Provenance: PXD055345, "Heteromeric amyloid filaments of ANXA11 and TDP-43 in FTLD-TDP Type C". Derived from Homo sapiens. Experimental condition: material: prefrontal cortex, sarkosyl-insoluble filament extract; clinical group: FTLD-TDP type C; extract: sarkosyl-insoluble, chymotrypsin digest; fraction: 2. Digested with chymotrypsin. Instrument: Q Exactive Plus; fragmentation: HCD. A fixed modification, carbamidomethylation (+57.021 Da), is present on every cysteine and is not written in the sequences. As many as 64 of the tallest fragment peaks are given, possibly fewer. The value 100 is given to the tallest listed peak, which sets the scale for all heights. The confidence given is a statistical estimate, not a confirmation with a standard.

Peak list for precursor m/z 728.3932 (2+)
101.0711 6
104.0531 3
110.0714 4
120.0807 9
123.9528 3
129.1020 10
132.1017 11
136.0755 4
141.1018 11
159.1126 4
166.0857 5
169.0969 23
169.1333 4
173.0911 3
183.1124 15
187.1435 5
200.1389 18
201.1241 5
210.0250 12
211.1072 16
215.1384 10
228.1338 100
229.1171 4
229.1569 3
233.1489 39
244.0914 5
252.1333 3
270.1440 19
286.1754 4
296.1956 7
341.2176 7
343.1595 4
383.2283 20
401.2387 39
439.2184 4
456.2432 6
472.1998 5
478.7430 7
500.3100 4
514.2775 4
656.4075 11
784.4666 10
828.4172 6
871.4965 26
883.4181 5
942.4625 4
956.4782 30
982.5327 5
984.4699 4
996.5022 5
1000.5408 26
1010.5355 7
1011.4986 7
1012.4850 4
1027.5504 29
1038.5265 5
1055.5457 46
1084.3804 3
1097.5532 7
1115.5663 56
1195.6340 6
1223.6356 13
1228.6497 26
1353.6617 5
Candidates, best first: {"LNIDESQRVPATL": "confident, 99%"}
Mods: none; Molecular formula: C62H106N18O22; Calculated mass: 1454.7729 Da; Bonds covered: 10 of 12; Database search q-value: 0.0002; Species: Homo sapiens; Residues the ladder does not order: L1-N2, P10-A11
Peak assignments: 132.1017 -> y1 | 233.1489 -> y2 | 401.2387 -> y4 | 500.3100 -> y5 | 656.4075 -> y6 | 784.4666 -> y7 | 871.4965 -> y8 | 1000.5408 -> y9 | 1115.5663 -> y10 | 1228.6497 -> y11 | 228.1338 -> b2 | 341.2176 -> b3 | 456.2432 -> b4 | 956.4782 -> b8 | 478.7430 -> b8^2+ | 1055.5457 -> b9 | 1223.6356 -> b11 | 215.1384 -> y2-18 | 286.1754 -> y3-18 | 383.2283 -> y4-18 | 982.5327 -> y9-18 | 1097.5532 -> y10-18 | 211.1072 -> b2-17 | 439.2184 -> b4-17 | 1038.5265 -> b9-17 | 200.1389 -> a2 | 1027.5504 -> a9 | 1195.6340 -> a11 | 141.1018 -> internal-PA-28 | 169.0969 -> internal-PA | 173.0911 -> internal-AT | 201.1241 -> internal-ID-28 | 229.1171 -> internal-ID | 252.1333 -> internal-PAT-18 | 270.1440 -> internal-PAT | 343.1595 -> internal-NID | 472.1998 -> internal-NIDE | 101.0711 -> Imm-Q